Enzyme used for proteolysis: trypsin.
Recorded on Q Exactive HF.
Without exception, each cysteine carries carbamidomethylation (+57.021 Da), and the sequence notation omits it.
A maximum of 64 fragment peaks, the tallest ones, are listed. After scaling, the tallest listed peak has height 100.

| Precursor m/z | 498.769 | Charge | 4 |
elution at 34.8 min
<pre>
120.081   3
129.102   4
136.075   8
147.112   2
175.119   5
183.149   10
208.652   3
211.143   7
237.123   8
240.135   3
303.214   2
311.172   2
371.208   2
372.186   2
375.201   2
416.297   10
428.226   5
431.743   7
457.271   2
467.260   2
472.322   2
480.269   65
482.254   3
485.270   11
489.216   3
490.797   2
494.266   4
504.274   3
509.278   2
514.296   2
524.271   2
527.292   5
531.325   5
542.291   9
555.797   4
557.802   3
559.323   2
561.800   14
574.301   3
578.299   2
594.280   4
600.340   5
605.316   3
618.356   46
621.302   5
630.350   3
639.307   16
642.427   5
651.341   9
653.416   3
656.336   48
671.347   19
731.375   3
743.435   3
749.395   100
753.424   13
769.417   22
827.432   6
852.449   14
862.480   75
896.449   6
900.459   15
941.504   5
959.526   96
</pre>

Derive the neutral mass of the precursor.
It is 1991.047 Da, since (m/z − 1.00728) × 4 gives that value.

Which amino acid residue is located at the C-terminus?
R, that is, arginine.

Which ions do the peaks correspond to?
y1 +R 175.12 | y2 +K 303.21 | y3 +L 416.30 | y3++ 208.65 | y4 +D 531.33 | y5 +S 618.36 | y6 +M 749.40 | y6++ 375.20 | y7 +L 862.48 | y7++ 431.74 | y8 +P 959.53 | y8++ 480.27 | y9++ +Y 561.80 | b4 372.19 | b5 +L 485.27 | b6 +G 542.29 | b7 +N 656.34 | b8 +L 769.42 | b14++ 731.38 | y4-NH3 514.30 | y5-H2O 600.34 | b2-H2O 240.14 | b5-H2O 467.26 | b7-NH3 639.31 | b9-H2O 852.45 | prec-H2O++++ 494.27 | int PL-CO 183.15 | int PL 211.14 | imm. Y 136.08

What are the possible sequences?
KEGGLGNLTYPLMSDLKR [very high, 99%]